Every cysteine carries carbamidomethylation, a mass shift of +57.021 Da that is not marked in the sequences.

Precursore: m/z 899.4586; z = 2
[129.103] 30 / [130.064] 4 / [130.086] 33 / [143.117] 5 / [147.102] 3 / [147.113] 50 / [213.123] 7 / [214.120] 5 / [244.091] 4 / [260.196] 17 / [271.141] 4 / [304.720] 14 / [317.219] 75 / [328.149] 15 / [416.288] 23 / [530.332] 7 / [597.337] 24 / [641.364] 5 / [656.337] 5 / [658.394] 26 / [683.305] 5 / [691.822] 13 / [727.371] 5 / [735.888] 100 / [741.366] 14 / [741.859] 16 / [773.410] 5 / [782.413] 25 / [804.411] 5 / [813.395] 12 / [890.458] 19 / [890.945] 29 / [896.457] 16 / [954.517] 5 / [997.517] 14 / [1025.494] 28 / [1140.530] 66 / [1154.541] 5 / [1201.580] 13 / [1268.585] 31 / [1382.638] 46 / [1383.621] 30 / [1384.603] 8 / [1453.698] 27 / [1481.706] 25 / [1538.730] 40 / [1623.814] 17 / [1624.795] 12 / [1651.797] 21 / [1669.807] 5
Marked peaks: {"147.113": "y1 +K", "260.196": "y2 +I", "317.219": "y3 +G", "416.288": "y4 +V", "530.332": "y5 +N", "658.394": "y6 +Q", "773.410": "y7 +D", "1201.580": "y11", "735.888": "y13(2+) +LR", "213.123": "b2 +(fo)-LA", "328.149": "b3 +D", "597.337": "b5 +LR", "782.413": "b7 +GQ", "896.457": "b8 +N", "1025.494": "b9 +E", "1140.530": "b10 +D", "1268.585": "b11 +Q", "1382.638": "b12 +N", "691.822": "b12(2+)", "1481.706": "b13 +V", "741.366": "b13(2+)", "1538.730": "b14 +G", "1651.797": "b15 +I", "129.103": "y1-H2O", "130.086": "y1-NH3", "641.364": "y6-NH3", "727.371": "y13-NH3(2+)", "683.305": "b12-NH3(2+)", "1453.698": "a13", "1623.814": "a15", "890.458": "precursor-H2O(2+)", "890.945": "precursor-NH3(2+)", "214.120": "internal NV", "271.141": "internal NVG"}
Likeliest peptide: (fo)-LADLRGQNEDQNVGIK, probability 80%
Neutral mass: 1796.903 Da

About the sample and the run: Digestion was done with trypsin. Mass spectrometer Q Exactive, fragmentation HCD.